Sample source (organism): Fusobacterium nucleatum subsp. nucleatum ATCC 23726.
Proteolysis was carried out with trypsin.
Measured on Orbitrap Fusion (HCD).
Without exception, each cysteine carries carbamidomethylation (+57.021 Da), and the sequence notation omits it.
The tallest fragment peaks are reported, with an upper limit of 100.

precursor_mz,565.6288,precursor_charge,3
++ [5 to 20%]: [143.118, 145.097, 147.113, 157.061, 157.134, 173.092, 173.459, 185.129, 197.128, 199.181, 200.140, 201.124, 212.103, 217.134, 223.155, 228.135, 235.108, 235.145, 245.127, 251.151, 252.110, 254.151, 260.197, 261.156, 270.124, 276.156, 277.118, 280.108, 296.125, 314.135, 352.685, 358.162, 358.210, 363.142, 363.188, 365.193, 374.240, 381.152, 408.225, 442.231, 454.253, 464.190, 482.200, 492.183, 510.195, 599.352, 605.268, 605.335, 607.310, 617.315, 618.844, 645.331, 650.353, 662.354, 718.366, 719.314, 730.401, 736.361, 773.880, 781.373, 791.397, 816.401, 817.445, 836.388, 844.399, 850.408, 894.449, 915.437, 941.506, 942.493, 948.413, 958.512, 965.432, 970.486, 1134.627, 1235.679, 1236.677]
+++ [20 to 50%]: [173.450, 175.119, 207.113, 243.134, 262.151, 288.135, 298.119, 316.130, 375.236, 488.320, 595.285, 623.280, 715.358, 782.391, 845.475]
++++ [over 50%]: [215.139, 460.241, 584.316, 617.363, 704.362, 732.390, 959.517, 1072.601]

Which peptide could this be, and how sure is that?
IEENHLNLDEILSR
Confidence: 99%
Other candidates: n/a

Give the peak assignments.
y1 = 175.119; int LN-CO = 200.140; int LS = 201.124; a2 = 215.139; int HL-CO = 223.155; int LN = 228.135; b2 = 243.134; y2-NH3 = 245.127; int HL = 251.151; int NH = 252.110; y2 = 262.151; int LDE = 358.162; y3-NH3 = 358.210; int ENH-H2O = 363.142; int NHL = 365.193; y3 = 375.236; int ENH = 381.152; y4 = 488.320; int EENH = 510.195; a5 = 595.285; y5-H2O = 599.352; b5-H2O = 605.268; y10++ = 605.335; y5 = 617.363; b5 = 623.280; y11++ = 662.354; y6-NH3 = 715.358; y6 = 732.390; b6 = 736.361; y13-H2O++ = 782.391; y13++ = 791.397; y7 = 845.475; b7 = 850.408; y8-H2O = 941.506; y8-NH3 = 942.493; y8 = 959.517; y9 = 1072.601
Probably mixed in: VYNMEVDIIYAAHR (3+), giving y4 = 454.253; y5 = 617.315; y6 = 730.401; y8 = 958.512